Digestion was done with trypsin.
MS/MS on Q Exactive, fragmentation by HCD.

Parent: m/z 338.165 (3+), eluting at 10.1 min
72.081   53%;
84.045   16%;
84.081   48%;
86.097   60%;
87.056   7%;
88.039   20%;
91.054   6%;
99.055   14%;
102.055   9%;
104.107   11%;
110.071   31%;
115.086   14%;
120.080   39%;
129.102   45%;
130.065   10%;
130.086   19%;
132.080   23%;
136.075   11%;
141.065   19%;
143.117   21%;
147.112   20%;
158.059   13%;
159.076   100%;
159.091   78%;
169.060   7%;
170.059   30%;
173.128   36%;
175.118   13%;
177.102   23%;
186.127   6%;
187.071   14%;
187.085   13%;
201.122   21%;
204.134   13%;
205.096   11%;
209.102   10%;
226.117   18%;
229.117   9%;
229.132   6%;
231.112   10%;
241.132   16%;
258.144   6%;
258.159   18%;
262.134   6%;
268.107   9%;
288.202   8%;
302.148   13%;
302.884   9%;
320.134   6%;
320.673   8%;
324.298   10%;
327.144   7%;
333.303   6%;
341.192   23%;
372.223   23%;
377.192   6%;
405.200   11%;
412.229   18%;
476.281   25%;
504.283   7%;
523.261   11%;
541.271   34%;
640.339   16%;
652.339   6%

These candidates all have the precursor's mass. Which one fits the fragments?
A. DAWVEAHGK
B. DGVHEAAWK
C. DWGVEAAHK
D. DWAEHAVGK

Select A (DAWVEAHGK).

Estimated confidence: secure
Fragment annotation: 147.112 = y1 +K, 204.134 = y2 +G, 341.192 = y3 +H, 412.229 = y4 +A, 541.271 = y5 +E, 640.339 = y6 +V, 320.673 = y6++, 187.071 = b2 +DA, 129.102 = y1-H2O, 130.086 = y1-NH3, 523.261 = y5-H2O, 262.134 = y5-H2O++, 405.200 = y7-NH3++, 169.060 = b2-H2O, 88.039 = a1, 159.076 = a2, 72.081 = imm(V), 84.045 = imm(E-H2O), 84.081 = imm(K-NH3), 102.055 = imm(E), 110.071 = imm(H), 159.091 = imm(W)